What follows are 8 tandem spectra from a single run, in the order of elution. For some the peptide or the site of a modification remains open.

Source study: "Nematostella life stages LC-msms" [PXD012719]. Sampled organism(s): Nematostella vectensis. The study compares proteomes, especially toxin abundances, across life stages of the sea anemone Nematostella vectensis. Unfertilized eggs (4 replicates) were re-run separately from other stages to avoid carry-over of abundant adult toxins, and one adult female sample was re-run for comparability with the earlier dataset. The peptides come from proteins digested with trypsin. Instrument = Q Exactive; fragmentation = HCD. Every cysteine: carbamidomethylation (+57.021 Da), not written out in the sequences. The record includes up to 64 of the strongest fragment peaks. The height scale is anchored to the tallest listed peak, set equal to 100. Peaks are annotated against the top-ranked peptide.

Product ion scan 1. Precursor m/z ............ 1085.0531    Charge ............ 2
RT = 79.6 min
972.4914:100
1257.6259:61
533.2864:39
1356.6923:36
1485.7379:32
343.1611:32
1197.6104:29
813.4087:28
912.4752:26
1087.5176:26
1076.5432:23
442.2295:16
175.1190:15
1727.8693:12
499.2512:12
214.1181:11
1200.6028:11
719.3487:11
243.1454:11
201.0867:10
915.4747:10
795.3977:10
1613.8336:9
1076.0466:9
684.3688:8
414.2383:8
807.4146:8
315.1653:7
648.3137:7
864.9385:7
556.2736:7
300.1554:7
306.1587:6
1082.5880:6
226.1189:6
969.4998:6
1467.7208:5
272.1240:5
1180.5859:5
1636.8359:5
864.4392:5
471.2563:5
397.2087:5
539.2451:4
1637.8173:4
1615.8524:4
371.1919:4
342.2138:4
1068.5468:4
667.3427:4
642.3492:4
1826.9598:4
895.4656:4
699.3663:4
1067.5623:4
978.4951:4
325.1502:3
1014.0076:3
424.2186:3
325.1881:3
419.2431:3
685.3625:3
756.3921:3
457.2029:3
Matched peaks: 175.1190 y1, 201.0867 internal AE, 214.1181 b3, 243.1454 internal NK, 272.1240 internal AAE, 300.1554 internal AEV, 306.1587 y2, 315.1653 a4, 325.1502 b4-H2O, 325.1881 internal GPVA, 342.2138 internal VNK, 343.1611 b4, 371.1919 internal AAEV, 419.2431 y3, 424.2186 b5-H2O, 442.2295 b5, 471.2563 internal EVNK, 533.2864 y4, 539.2451 b6-NH3, 556.2736 b6, 648.3137 y5, 667.3427 b7-NH3, 684.3688 b7, 719.3487 y6, 795.3977 b8-H2O, 807.4146 y15++, 813.4087 b8, 864.4392 y16++, 864.9385 y16++ isotope, 912.4752 b9, 915.4747 y8, 969.4998 b10, 972.4914 y9, 978.4951 y18++, 1014.0076 y19++, 1076.0466 p-H2O++, 1076.5432 p-NH3++, 1082.5880 b11, 1087.5176 y10, 1180.5859 b12-NH3, 1197.6104 b12, 1200.6028 y11, 1257.6259 y12, 1356.6923 y13, 1467.7208 y14-H2O, 1485.7379 y14, 1613.8336 y15, 1727.8693 y16
Best candidate: AAAEVNKEVGLDGPVADNIMR
ID confidence: moderate, 75%
Could also be: something else, very low, 25%

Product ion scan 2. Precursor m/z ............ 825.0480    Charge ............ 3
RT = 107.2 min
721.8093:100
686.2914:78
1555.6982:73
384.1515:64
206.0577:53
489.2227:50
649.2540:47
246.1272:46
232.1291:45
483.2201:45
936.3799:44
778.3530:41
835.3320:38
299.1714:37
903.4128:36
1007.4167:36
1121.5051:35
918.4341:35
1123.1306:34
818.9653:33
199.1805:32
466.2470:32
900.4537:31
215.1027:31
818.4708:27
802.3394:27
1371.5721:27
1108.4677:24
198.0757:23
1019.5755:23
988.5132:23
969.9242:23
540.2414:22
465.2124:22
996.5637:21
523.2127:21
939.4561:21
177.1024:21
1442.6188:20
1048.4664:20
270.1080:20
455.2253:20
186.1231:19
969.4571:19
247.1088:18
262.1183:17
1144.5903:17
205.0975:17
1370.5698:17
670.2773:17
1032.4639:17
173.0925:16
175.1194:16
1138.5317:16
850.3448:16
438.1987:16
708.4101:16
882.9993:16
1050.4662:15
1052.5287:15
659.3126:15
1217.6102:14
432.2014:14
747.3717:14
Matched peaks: 175.1194 y1, 186.1231 b3-H2O++, 432.2014 y3, 489.2227 y4, 649.2540 y5, 747.3717 b6, 835.3320 y6, 900.4537 b8-NH3, 936.3799 y7, 988.5132 b9, 1007.4167 y8, 1108.4677 y9, 1370.5698 y11, 1371.5721 y11 isotope
Best candidate: FLKDNEVAAIDFTATWCGPCR selected as M+2
ID confidence: moderate, 70%
Could also be: FLKDN(deam)EVAAIDFTATWCGPCR selected as M+1, very low, 20%

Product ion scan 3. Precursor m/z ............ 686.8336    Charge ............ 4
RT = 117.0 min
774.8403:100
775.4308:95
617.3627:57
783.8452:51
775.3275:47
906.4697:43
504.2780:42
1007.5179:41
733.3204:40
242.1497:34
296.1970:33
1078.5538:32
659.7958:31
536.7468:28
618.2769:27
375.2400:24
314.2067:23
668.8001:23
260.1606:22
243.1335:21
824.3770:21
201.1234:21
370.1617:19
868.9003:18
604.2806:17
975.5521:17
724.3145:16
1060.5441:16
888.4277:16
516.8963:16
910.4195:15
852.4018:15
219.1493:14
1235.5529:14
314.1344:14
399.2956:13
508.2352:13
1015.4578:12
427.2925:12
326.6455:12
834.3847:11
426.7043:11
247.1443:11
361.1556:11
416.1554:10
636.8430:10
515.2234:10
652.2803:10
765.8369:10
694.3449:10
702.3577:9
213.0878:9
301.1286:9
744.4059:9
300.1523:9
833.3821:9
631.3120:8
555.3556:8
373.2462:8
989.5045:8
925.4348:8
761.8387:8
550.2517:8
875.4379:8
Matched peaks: 201.1234 internal SL, 243.1335 internal LE, 301.1286 b2, 326.6455 b5++, 361.1556 b6-H2O++, 370.1617 b6++, 375.2400 y3, 416.1554 b3, 426.7043 b7++, 504.2780 y4, 508.2352 b8++, 515.2234 b4, 536.7468 b9++, 617.3627 y5, 618.2769 b10++, 652.2803 b5, 659.7958 b11-H2O++, 668.8001 b11++, 724.3145 b12-H2O++, 733.3204 b12++, 774.8403 b13-H2O++, 775.4308 y7, 783.8452 b13++, 824.3770 b14-H2O++, 833.3821 b14++, 834.3847 b7-H2O, 852.4018 b7, 868.9003 b15++, 906.4697 y8, 910.4195 b16-H2O++, 989.5045 y9-H2O, 1007.5179 y9, 1015.4578 b8, 1060.5441 y10-H2O, 1078.5538 y10, 1235.5529 b10
Best candidate: HYDVHSLYGYTETVATMSALESIR selected as M+1
ID confidence: very high, 99%

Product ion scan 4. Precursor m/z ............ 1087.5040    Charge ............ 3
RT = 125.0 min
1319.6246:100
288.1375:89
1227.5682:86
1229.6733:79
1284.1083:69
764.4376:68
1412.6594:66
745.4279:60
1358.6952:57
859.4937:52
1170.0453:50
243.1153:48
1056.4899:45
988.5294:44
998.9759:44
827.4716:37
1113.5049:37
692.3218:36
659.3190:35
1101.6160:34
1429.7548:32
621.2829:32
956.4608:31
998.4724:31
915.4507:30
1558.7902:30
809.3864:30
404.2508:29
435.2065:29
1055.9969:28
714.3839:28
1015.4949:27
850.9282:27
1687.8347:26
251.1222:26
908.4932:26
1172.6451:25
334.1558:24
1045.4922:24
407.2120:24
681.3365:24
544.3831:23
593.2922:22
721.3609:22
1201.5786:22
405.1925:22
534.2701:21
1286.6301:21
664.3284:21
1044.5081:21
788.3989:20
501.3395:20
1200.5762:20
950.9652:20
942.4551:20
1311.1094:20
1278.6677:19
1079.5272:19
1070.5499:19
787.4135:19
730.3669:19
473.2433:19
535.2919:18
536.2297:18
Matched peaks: 288.1375 b3, 404.2508 y4, 405.1925 internal FWA, 407.2120 a4, 435.2065 b4, 535.2919 y5, 536.2297 internal MFWA, 593.2922 a5, 621.2829 b5, 664.3284 a6, 692.3218 b6, 745.4279 y7, 788.3989 y14++, 908.4932 y8, 998.4724 y18++, 998.9759 y18++ isotope, 1015.4949 b9-H2O, 1055.9969 y19++, 1056.4899 y19++ isotope, 1113.5049 y20++, 1170.0453 y21++, 1227.5682 y22++, 1284.1083 y23++, 1311.1094 y24-NH3++, 1319.6246 y24++, 1412.6594 y25++
Best candidate: GVMFWAIDLDDFSGEHCGQGKYPLMSAVK selected as M+2
ID confidence: very high, 99%

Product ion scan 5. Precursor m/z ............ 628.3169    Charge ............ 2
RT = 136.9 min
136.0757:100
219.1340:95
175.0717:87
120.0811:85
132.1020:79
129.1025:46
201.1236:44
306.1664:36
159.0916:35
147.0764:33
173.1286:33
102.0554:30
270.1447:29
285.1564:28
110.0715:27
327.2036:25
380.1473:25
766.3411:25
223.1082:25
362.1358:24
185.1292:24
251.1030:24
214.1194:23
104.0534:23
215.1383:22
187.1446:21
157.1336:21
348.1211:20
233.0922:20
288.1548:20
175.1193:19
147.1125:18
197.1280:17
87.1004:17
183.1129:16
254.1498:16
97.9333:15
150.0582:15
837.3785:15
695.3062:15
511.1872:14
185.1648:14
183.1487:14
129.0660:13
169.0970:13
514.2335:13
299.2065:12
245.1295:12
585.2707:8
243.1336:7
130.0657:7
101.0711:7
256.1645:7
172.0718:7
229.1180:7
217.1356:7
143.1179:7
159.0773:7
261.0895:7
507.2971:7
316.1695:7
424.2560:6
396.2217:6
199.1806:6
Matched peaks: 102.0554 immonium E, 104.0534 immonium M, 132.1020 y1, 136.0757 immonium Y, 201.1236 y2-H2O, 214.1194 internal AAA, 219.1340 y2, 223.1082 a2, 233.0922 b2-H2O, 251.1030 b2, 256.1645 internal IAA, 288.1548 y3-H2O, 306.1664 y3, 316.1695 internal MIA, 327.2036 internal IAAA, 348.1211 internal SEM, 362.1358 b3-H2O, 380.1473 b3, 511.1872 b4, 695.3062 b6, 766.3411 b7, 837.3785 b8
Best candidate: YSEMIAAAISSL
ID confidence: very high, 99%

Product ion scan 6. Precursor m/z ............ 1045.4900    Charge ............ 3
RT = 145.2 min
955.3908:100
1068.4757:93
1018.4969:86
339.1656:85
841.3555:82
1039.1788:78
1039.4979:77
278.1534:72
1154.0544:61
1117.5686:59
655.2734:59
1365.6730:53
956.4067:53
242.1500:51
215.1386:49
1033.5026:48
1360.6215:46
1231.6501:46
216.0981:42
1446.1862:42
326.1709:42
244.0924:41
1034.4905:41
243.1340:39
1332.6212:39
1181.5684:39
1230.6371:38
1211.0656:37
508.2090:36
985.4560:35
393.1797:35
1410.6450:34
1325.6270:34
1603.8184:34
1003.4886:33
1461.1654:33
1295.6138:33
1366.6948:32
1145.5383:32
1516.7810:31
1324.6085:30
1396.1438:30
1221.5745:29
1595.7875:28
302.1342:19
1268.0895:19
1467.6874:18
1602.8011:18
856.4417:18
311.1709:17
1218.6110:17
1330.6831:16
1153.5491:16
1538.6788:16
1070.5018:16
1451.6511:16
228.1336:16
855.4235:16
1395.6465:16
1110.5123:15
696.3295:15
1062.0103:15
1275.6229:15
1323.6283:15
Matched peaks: 215.1386 b2, 216.0981 internal QD-CO, 228.1336 internal NL, 244.0924 internal QD, 278.1534 y2, 302.1342 internal TEA, 326.1709 b3-H2O, 393.1797 y3, 508.2090 y4, 655.2734 y5, 841.3555 y6, 955.3908 y7, 1033.5026 b18++, 1039.4979 p-NH3+++, 1068.4757 y8, 1181.5684 y9, 1211.0656 y19++, 1218.6110 b11, 1295.6138 y10, 1324.6085 y21++, 1365.6730 b12, 1395.6465 y23++, 1396.1438 y23++ isotope, 1410.6450 y11, 1451.6511 y24-NH3++, 1538.6788 y12, 1595.7875 b14
Best candidate: LTEAANLSDRFFTEQDNLLNWFDDMK selected as M+1
ID confidence: very high, 98%

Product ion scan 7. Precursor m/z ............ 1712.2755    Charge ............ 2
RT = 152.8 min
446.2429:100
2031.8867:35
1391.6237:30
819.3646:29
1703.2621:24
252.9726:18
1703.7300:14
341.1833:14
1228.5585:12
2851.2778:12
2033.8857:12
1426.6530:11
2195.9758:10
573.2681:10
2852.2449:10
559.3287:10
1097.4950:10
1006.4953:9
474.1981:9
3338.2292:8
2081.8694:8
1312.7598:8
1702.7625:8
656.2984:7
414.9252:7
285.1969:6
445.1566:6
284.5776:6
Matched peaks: 341.1833 internal PDK, 446.2429 y4, 474.1981 b4, 559.3287 y5, 573.2681 b5, 656.2984 internal PDKWE, 819.3646 internal PDKWEY, 1006.4953 y9, 1228.5585 b10, 1391.6237 b11, 1702.7625 p-H2O++, 1703.2621 p-NH3++, 2031.8867 y17
Best candidate: DVVCVPDKWEYPWFSSYEEAMNMLPMAK selected as M+1
ID confidence: high, 90%

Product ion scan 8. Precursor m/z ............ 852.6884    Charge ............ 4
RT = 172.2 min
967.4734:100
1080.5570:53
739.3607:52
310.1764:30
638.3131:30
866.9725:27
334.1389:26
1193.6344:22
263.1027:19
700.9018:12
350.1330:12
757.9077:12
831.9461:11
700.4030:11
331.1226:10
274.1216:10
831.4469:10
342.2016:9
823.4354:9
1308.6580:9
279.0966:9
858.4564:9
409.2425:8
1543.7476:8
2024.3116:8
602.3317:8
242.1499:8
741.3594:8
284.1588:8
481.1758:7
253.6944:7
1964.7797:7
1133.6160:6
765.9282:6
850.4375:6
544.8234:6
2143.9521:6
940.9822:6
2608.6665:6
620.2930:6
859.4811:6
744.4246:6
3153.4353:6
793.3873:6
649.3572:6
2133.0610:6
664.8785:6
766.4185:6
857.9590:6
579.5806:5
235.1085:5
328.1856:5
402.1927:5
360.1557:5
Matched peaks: 235.1085 internal AY, 242.1499 internal LQ, 263.1027 internal FD, 274.1216 internal AMA, 279.0966 internal YD, 284.1588 internal PVS, 310.1764 y2, 331.1226 internal TND, 334.1389 b3, 342.2016 internal DLL, 350.1330 internal AYD, 360.1557 internal FDP, 409.2425 y3, 481.1758 internal MAYD, 620.2930 y5-H2O, 638.3131 y5, 739.3607 y6, 831.4469 b15++, 831.9461 b15++ isotope, 857.9590 b16-H2O++, 858.4564 b16-NH3++, 866.9725 b16++, 967.4734 y8, 1080.5570 y9, 1193.6344 y10, 1308.6580 y11
Best candidate: AFDPVSPLLHELTLQAMAYDLLDITNDVYK selected as M+2
ID confidence: high, 90%